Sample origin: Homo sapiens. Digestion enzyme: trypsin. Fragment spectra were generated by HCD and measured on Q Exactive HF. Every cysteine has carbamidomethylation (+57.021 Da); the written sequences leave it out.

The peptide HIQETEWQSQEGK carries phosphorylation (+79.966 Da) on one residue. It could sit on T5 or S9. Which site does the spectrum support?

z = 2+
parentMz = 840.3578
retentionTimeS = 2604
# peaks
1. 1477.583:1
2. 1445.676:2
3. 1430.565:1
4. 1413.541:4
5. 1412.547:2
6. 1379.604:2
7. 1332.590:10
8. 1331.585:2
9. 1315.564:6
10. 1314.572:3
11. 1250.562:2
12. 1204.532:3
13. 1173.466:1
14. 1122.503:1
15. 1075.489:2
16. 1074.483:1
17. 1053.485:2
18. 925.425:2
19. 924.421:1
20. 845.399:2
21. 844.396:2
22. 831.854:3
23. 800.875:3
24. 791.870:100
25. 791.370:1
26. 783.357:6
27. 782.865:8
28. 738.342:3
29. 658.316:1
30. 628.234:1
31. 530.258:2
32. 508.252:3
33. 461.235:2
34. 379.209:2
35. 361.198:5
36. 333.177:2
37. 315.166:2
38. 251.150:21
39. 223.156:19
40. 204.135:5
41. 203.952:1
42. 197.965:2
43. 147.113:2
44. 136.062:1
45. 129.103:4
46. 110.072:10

y5 at 628.234, b6 at 738.342 and b7 at 924.421 can be explained by S9 but not by T5. Assigned site S9: HIQETEWQS[+79.9663]QEGK.

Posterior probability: 0.99
Peak assignments: y1 (147.11); y2 (204.14); y3 (333.18); y4 (461.24); y5 (628.23); b2 (251.15); b3 (379.21); b4 (508.25); b6 (738.34); b7 (924.42); y1-H2O (129.10); y3-H2O (315.17); y5-H3PO4 (530.26); y6-H3PO4 (658.32); y7-H3PO4 (844.40); y9-H3PO4 (1074.48); y11-H3PO4 (1331.59); y11-NH3 (1412.55); b3-H2O (361.20); a2 (223.16); parent-H3PO4++ (791.37); Imm-H (110.07)